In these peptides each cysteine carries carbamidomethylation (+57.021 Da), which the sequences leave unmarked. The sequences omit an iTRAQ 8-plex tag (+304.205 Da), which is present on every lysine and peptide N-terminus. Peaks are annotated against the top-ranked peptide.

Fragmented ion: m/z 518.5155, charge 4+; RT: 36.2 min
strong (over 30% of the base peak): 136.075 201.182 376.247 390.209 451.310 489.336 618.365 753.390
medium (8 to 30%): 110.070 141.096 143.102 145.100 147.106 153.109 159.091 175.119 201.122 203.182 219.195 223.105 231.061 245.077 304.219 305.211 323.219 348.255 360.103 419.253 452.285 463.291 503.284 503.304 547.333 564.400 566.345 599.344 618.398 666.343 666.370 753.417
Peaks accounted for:
* 175.119 = y1
* 390.209 = y3
* 503.284 = y4
* 753.390 = y6
* 376.247 = b1
* 489.336 = b2
* 618.365 = b3
* 348.255 = a1
* 201.122 = internal-IS
* 231.061 = internal-DD
* 245.077 = internal-DE
* 360.103 = internal-DDE
* 136.075 = Imm-Y
* 305.211 = cleaved tag
First choice: ALELDDEDISYLTNR, probability 99%
Chemical formula: C82[13C]7H143N22[15N]O33
Bond coverage: 7 of 14
Neutral mass: 2070.033 Da

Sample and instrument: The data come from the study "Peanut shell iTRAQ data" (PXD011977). The biological material was derived from Arachis hypogaea. Conditions of this sample: run type: fraction series; material: shell; extract: high-pH reversed-phase peptide fraction; itraq channels: mixed treatment conditions. Protein cleavage by trypsin. The experiment used TripleTOF 5600 as its mass spectrometer.